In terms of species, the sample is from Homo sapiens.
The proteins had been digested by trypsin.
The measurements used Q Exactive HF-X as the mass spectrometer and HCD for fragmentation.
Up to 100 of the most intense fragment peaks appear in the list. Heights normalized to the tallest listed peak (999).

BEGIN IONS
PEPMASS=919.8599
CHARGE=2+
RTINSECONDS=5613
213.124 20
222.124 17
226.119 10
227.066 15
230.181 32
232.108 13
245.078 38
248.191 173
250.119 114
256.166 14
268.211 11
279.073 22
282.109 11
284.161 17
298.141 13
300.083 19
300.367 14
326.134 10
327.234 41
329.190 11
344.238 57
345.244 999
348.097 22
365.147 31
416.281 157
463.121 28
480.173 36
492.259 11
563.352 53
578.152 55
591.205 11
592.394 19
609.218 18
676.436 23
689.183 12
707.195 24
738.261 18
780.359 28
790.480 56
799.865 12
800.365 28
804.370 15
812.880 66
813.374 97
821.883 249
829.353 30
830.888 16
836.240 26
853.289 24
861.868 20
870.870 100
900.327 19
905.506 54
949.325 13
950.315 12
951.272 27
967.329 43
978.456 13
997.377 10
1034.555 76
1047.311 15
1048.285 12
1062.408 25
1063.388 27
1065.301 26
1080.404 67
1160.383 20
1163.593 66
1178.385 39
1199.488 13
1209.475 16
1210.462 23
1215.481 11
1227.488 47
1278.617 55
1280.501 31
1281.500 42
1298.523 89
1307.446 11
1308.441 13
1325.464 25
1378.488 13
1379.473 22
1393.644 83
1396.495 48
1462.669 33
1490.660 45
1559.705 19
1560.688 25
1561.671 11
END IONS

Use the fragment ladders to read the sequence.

The precursor is at m/z 919.8599, its charge is 2+, and its neutral mass is 1837.705 Da.

y series | from C-terminus | start H2O + H+ (19.018):
y? 248.191: +229.173 = a stretch of undetermined residues
y? 345.244: +97.053 = P
y? 416.281: +71.037 = A
y? 563.352: +147.071 = F
y? 676.436: +113.084 = L/I
y? 790.480: +114.044 = N
y? 905.506: +115.026 = D
y? 1034.555: +129.049 = E
y? 1163.593: +129.038 = E
y? 1278.617: +115.024 = D
y? 1393.644: +115.027 = D
Last y -> MH+ (whole peptide): 445.07 = a stretch of undetermined residues

From these steps alone: [445.07]DDEEDNLFAP[229.173]. L is written for L/I.

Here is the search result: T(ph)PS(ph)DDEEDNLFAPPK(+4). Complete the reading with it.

Gap 445.07 -> T(ph)PS(ph) (445.065)
Gap 229.173 -> PK(+4) (229.173)
The whole peptide comes to 1837.700 Da, against 1837.705 measured.

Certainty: confident, 99%
Annotation:
- 345.244: y3
- 248.191: y2
- 416.281: y4
- 870.870: parent-H3PO4^2+
- 1393.644: y12
- 1034.555: y9
- 1163.593: y10
- 790.480: y7
- 1278.617: y11
- 578.152: b5-H3PO4
- 905.506: y8
- 563.352: y5
- 1396.495: b12-H3PO4
- 327.234: y3-H2O
- 1178.385: b10-H3PO4
- 245.078: internal-DE
- 1462.669: y13-H3PO4
- 230.181: y2-H2O
- 829.353: y14^2+
- 463.121: b4-H3PO4
- 780.359: y14-H3PO4^2+
- 951.272: b8-H3PO4
- 1065.301: b9-H3PO4
- 836.240: b7-H3PO4
- 1325.464: b11-H3PO4
- 707.195: b6-H3PO4
- 676.436: y6
- 279.073: b2
- 348.097: b3-H3PO4
- 1559.705: y14-H3PO4
- 227.066: internal-DE-H2O